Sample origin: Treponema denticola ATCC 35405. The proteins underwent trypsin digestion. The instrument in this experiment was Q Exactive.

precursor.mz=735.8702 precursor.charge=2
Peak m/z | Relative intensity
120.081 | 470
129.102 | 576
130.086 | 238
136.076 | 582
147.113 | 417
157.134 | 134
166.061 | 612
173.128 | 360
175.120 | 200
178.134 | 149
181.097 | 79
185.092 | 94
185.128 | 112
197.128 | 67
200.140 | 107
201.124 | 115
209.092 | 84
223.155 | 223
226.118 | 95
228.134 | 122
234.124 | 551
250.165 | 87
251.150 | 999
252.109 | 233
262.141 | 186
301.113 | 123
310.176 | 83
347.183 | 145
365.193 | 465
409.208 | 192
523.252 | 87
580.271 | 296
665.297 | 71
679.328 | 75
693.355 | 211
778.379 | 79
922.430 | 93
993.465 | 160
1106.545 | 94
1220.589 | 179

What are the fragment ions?
F immonium: 120.081
y_1-H2O: 129.102
y_1-NH3: 130.086
y_1: 147.113
internal IA-CO: 157.134
internal IA: 185.128
internal NI-CO: 200.140
a_2: 223.155
internal NI: 228.134
b_2: 251.150
internal HN: 252.109
y_2: 262.141
internal AND: 301.113
y_6(2+): 347.183
b_3: 365.193
y_3: 409.208
y_4: 523.252
y_5: 580.271
y_12(2+): 679.328
y_6: 693.355
b_7: 778.379
y_8: 922.430
y_9: 993.465
y_10: 1106.545
y_11: 1220.589

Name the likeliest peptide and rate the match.
IHNIANDIGNFDK
Reliability: 0.99

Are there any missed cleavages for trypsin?
No site was missed.

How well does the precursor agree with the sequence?
Against the calculated m/z of 735.8704, the error is -0.3 ppm.

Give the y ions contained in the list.
y1, y2, y3, y4, y5, y6, y8, y9, y10, y11 and y12.